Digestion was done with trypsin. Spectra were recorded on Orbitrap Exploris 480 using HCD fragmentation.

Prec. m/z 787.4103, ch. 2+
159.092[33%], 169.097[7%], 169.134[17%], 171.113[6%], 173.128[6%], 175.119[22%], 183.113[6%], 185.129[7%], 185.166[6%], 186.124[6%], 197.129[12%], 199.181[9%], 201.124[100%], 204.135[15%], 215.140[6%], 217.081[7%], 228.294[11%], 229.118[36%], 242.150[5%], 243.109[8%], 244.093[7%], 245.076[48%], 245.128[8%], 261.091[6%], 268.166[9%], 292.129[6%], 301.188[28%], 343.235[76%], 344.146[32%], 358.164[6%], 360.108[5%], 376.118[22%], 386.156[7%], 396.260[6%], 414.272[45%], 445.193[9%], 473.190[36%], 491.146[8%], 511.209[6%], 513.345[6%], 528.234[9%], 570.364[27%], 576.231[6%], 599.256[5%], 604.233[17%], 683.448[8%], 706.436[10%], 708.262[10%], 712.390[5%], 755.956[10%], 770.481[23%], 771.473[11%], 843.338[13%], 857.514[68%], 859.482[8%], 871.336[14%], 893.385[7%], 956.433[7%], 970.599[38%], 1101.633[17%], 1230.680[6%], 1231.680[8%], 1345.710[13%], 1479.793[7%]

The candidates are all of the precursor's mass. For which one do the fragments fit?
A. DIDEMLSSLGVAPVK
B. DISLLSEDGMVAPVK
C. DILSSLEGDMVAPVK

(A)

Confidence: 99%
Assigned peaks: 201.12 is a2, 343.24 is y3, 857.51 is y9, 245.08 is int. DE, 414.27 is y4, 970.60 is y10, 229.12 is b2, 473.19 is b4, 344.15 is b3, 570.36 is y6, 770.48 is y8, 376.12 is int. DEM, 604.23 is b5, 1101.63 is y11, 169.13 is int. PV-CO, 1345.71 is y13, 197.13 is int. PV, 445.19 is a4, 268.17 is int. VAP, 683.45 is y7, 1231.68 is y12 13C, 217.08 is int. DE-CO, 169.10 is int. AP, 1230.68 is y12, 261.09 is int. EM, 513.35 is y5, 396.26 is y4-H2O, 358.16 is int. IDE, 171.11 is int. LG